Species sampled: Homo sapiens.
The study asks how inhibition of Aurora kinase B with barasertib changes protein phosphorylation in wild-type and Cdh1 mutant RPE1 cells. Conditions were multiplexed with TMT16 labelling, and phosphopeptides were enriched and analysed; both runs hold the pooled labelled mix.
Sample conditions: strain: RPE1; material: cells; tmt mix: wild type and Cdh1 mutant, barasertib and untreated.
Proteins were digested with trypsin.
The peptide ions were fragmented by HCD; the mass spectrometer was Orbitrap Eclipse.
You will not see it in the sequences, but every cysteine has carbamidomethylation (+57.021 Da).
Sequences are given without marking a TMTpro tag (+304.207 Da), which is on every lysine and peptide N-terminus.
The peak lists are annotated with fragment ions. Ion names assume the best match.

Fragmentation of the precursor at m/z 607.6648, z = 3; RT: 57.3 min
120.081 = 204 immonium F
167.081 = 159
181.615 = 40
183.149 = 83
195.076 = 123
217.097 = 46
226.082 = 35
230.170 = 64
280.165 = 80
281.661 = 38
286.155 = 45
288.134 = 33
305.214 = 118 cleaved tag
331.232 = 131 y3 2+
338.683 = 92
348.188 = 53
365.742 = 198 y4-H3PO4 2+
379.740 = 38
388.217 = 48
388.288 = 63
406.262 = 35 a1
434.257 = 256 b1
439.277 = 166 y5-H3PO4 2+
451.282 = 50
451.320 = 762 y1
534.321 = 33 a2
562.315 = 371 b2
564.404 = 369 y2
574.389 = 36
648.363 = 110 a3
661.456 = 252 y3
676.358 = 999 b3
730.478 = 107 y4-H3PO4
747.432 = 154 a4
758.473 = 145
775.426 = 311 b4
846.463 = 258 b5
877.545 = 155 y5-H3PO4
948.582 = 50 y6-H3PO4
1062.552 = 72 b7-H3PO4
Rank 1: EQNVAFS(+79.97)PLK, confident, 99%
Calculated mass: 1819.9730 Da | Matched intensity: 80% | Bonds covered: 8 of 9 | Order not fixed by the main ion series: F6-S7